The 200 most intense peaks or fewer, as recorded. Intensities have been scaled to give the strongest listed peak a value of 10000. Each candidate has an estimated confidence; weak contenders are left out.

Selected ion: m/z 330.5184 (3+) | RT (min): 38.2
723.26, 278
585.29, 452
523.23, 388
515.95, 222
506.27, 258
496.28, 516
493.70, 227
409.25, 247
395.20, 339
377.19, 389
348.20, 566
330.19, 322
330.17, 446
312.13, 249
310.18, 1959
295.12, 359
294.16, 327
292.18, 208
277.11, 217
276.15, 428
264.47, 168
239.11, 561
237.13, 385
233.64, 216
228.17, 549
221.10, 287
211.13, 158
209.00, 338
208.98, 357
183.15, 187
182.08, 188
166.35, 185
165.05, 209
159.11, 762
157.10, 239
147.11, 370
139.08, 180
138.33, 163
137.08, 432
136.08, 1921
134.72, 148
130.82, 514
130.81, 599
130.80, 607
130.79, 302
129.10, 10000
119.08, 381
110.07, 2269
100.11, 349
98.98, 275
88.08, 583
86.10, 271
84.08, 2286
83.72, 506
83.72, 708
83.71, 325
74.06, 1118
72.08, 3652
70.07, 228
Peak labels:
immonium V	72.08
immonium T	74.06
immonium K-NH3	84.08
immonium H	110.07
a2	129.10
immonium Y	136.08
immonium Y iso1	137.08
b2	157.10
y1	182.08
internal HT-H2O	221.10
internal VK	228.17
internal VH	237.13
internal HT	239.11
b3-H2O	276.15
b3	294.16
y2	310.18
b4-H2O	377.19
b4	395.20
y3	409.25
y4	496.28
Shortlist: {"GVHTVSVKY": "99%"}
Modified residues: none | Chemical formula: C45H72N12O13 | Explained intensity: 68% | Bond coverage: 7 of 8 | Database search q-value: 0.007 | Source protein: Filamin-B (FLNB, O75369) | Protein positions: 2163-2171 | Organism: Homo sapiens | Measured neutral mass: 988.533 Da | Order not shown by the fragments: G1-V2

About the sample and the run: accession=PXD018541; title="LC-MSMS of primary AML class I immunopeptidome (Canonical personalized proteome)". The sample material stems from Homo sapiens. Recorded for this sample: material: leukemic blasts; clinical group: acute myeloid leukemia; extract: MHC class I peptides. Protease: none. Measured on Q Exactive HF.